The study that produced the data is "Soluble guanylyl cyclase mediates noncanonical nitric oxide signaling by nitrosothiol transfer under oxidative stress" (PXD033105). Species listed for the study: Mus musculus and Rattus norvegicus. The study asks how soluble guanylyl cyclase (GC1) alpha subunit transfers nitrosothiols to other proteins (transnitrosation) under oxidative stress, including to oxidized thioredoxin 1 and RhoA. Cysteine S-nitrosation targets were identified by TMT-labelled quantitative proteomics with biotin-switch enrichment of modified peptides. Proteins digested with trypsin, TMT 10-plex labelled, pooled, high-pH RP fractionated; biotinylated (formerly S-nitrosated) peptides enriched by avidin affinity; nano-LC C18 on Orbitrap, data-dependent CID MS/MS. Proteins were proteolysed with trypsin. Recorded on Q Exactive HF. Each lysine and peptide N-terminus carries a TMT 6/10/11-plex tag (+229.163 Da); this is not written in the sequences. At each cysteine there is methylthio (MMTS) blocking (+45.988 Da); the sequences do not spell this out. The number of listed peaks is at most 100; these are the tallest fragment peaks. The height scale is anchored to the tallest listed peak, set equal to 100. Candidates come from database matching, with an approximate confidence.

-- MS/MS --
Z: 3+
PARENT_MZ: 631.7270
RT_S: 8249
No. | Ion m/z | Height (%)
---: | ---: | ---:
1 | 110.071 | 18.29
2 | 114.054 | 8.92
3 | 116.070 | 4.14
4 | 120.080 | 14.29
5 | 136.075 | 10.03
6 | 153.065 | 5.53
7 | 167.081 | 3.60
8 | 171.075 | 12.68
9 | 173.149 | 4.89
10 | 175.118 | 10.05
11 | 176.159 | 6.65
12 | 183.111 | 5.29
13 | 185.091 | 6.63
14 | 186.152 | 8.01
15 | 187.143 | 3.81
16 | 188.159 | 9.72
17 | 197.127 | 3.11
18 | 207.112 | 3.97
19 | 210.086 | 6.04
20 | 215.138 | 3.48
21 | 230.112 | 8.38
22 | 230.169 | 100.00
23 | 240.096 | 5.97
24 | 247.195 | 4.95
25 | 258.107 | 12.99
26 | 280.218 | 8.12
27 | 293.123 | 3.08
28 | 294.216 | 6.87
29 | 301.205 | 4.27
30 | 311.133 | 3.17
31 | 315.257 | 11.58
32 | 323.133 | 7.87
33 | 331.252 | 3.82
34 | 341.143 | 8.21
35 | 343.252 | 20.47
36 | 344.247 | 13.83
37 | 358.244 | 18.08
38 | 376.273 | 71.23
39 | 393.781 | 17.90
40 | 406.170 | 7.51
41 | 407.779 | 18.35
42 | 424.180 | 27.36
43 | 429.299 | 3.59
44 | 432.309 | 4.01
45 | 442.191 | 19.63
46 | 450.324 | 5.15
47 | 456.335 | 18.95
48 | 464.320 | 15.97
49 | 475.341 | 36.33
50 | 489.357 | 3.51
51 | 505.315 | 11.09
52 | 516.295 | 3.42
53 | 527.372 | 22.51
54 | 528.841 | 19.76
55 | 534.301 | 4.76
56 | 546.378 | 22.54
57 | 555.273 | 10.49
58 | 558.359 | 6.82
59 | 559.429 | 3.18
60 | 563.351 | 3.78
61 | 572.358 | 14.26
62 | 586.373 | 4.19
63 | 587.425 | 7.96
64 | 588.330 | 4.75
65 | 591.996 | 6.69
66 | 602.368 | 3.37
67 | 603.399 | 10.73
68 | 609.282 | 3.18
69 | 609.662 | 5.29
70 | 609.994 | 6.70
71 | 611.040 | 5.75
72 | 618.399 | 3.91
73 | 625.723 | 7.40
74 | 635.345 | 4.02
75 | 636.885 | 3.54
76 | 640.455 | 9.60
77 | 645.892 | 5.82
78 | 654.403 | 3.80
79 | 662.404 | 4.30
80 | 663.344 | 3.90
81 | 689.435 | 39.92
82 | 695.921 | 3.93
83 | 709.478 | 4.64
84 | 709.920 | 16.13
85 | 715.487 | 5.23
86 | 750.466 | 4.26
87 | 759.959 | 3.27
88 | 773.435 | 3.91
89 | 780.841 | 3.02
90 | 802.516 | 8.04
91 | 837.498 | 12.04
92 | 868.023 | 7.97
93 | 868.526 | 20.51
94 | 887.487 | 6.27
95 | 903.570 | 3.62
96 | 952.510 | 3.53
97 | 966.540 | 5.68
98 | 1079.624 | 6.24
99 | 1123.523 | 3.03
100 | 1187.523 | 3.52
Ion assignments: y1 376.27, y2 475.34, y3 603.40, y4 750.47, y5 837.50, y6 966.54, y7 1079.62, b1 587.43, b1++ 294.22, b2 715.49, b2++ 358.24, b3++ 407.78, b4++ 464.32, b5++ 528.84, b6++ 572.36, b7++ 645.89, b8++ 709.92, y3-NH3 586.37, b6-H2O++ 563.35, b7-H2O++ 636.89, a1 559.43, precursor-H2O+++ 625.72, F immonium 120.08, cleaved tag 230.17
Proposed peptide: KQVLESFQVK
Match probability: 99%
PTMs: only the fixed ones; Elemental formula: C79[13C]12H152N17[15N]3O22; Precursor error: -5.9 ppm; Bonds covered: 9 of 9; Precursor neutral mass: 1892.159 Da; Residues the ladder does not order: none